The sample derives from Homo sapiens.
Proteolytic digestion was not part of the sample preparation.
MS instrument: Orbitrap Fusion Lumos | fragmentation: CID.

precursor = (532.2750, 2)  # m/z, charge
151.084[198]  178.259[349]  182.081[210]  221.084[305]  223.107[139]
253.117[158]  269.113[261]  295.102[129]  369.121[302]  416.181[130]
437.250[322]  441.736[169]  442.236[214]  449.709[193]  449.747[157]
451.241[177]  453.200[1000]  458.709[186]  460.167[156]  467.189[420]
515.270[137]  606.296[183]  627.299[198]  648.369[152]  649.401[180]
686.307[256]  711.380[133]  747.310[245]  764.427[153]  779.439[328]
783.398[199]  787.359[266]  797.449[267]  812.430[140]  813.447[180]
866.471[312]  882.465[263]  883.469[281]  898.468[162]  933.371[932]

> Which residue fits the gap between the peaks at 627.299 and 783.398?
With a residue mass of 156.101, arginine (R) matches the gap of 156.099.

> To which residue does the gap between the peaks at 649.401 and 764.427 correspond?
A residue mass of 115.027, that of aspartate (D), matches the observed gap of 115.026.

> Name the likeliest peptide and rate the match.
DPSDLVRVY (99%)

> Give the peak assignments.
{"182.08": "y1", "437.25": "y3", "649.40": "y5", "764.43": "y6", "627.30": "b6", "783.40": "b7", "882.47": "b8", "441.74": "b8^2", "883.47": "b8 M+1"}

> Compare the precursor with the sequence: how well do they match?
Calculated m/z 532.2746 implies an error of +0.8 ppm.

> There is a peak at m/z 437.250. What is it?
The peak at m/z 437.250 belongs to y3, i.e. the last 3 residues (RVY), charge 1+.